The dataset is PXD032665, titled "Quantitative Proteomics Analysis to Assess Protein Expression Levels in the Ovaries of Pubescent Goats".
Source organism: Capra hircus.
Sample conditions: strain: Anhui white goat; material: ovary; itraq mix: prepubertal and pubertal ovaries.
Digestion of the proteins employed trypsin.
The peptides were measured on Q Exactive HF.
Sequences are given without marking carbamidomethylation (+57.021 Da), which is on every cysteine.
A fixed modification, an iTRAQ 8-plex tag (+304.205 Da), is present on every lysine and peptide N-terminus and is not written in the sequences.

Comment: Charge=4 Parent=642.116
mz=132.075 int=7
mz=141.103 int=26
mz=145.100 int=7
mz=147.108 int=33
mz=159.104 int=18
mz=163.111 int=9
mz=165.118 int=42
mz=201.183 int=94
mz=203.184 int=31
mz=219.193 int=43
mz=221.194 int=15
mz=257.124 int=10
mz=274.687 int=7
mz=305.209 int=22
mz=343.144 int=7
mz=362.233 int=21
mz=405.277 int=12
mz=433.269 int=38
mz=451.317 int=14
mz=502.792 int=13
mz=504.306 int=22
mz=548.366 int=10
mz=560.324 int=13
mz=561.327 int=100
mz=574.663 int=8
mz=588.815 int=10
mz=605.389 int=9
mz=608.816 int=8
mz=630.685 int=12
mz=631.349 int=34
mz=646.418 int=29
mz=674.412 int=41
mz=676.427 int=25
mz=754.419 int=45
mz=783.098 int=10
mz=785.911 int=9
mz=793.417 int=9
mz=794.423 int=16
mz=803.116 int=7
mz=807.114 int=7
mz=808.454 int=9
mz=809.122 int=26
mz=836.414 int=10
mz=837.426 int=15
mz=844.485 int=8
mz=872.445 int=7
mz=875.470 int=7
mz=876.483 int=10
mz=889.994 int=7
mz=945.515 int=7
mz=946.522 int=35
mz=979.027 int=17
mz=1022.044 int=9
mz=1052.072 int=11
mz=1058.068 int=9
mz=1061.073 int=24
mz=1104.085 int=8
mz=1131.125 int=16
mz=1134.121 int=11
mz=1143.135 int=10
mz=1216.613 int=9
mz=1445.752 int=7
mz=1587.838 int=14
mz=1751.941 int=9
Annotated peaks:
mz,ion
561.327,b4
674.412,b5
433.269,b2
946.522,y13^2
631.349,y13^3
646.418,a5
676.427,y4
305.209,whole tag
504.306,b3
362.233,b1
451.317,y1
502.792,y7^2
405.277,a2
630.685,b14^3
548.366,y2
588.815,y9^2
1058.068,b17^2
605.389,y3
574.663,y11^3
844.485,b7
889.994,y12^2
945.515,b14^2
274.687,y2^2
Sequences that fit: {"GAAGLP(ox)GP(ox)KGDRGDAGPK": 0.90}
PTMs: oxidation on P6 and oxidation on P8 | Molecular formula: C89[13C]21H185N32[15N]3O34 | Monoisotopic mass: 2564.4439 Da | Explained intensity: 41% | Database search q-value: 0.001 | Neutral mass: 2564.435 Da | Order taken from the database: P8-K9, G10-D11, R12-D14